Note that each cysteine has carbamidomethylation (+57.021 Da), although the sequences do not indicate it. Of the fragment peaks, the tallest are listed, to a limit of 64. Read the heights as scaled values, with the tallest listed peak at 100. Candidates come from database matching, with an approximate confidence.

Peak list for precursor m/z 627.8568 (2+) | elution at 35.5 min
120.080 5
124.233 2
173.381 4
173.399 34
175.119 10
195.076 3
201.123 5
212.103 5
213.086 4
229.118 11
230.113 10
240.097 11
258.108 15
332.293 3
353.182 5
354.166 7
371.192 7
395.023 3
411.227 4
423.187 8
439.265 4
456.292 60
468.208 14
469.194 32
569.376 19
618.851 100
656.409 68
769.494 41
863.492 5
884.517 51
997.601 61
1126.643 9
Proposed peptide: QELDLSIPAIR
Confidence: firm
Precursor mass error: +0.9 ppm
Explained intensity: 87%
Backbone bonds with an ion: 8 of 10
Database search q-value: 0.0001
Protein: 3',5'-cyclic adenosine monophosphate phosphodiesterase CpdA (cpdA, A0A0D8FXV5)
Protein's organism: Ferrimicrobium acidiphilum
Neutral mass: 1253.699 Da
Residues the ladder does not order: P8-I10
Fragment assignments: 175.119 = y1, 201.123 = int. LS, 229.118 = int. LD, 230.113 = a2, 240.097 = b2-H2O, 258.108 = b2, 353.182 = b3-H2O, 354.166 = b3-NH3, 371.192 = b3, 439.265 = y4-NH3, 456.292 = y4, 468.208 = b4-H2O, 469.194 = b4-NH3, 569.376 = y5, 618.851 = p-H2O(2+), 656.409 = y6, 769.494 = y7, 884.517 = y8, 997.601 = y9, 1126.643 = y10

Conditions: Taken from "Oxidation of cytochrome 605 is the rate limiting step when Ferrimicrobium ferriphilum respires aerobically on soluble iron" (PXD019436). The sample under study is from Ferrimicrobium acidiphilum DSM 19497. Sample conditions: run type: fraction series; strain: DSM 19497; material: cells; fraction: basic reverse phase fraction 10. Digest: trypsin. Spectra from Orbitrap Fusion, fragmentation method HCD.